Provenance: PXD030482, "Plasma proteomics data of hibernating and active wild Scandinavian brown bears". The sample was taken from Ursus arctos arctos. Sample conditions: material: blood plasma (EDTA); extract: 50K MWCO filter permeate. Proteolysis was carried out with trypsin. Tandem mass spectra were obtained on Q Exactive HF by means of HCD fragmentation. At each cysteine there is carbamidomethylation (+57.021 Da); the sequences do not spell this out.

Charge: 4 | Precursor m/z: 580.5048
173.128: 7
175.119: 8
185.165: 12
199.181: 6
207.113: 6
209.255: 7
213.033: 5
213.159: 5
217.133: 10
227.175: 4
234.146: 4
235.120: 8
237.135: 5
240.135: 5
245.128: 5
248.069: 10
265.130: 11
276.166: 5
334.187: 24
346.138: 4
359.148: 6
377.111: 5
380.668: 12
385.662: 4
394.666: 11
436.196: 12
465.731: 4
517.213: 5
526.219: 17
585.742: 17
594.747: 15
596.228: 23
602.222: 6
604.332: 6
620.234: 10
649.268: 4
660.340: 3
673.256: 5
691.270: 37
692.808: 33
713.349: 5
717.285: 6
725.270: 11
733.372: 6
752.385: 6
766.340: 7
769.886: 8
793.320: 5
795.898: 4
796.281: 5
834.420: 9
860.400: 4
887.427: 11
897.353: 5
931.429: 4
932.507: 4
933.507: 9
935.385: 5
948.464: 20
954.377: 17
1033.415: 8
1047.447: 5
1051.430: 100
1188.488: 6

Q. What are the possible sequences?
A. SCEKDAPFPVHPGTAECCTR
Estimated confidence: 0.99

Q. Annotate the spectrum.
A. [(175.119, "y1"), (276.166, "y2"), (436.196, "y3"), (596.228, "y4"), (725.270, "y5"), (897.353, "y7"), (954.377, "y8"), (1051.430, "y9"), (526.219, "y9^2+"), (1188.488, "y10"), (594.747, "y10^2+"), (692.808, "y12^2+"), (766.340, "y13^2+"), (248.069, "b2"), (377.111, "b3"), (620.234, "b5"), (691.270, "b6"), (346.138, "b6^2+"), (394.666, "b7^2+"), (935.385, "b8"), (1033.415, "y9-H2O"), (517.213, "y9-H2O^2+"), (585.742, "y10-H2O^2+"), (602.222, "b5-H2O"), (673.256, "b6-H2O"), (385.662, "b7-H2O^2+"), (217.133, "internal-PF-CO"), (235.120, "internal-HP"), (237.135, "internal-VH"), (245.128, "internal-PF"), (334.187, "internal-PVH")]

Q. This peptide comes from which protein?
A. Vitamin D-binding protein (GC, A0A452S728, Ursus americanus), residues 51 to 70 (other genes whose proteins hold it: 1).

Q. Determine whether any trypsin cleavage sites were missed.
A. 1, located after K4.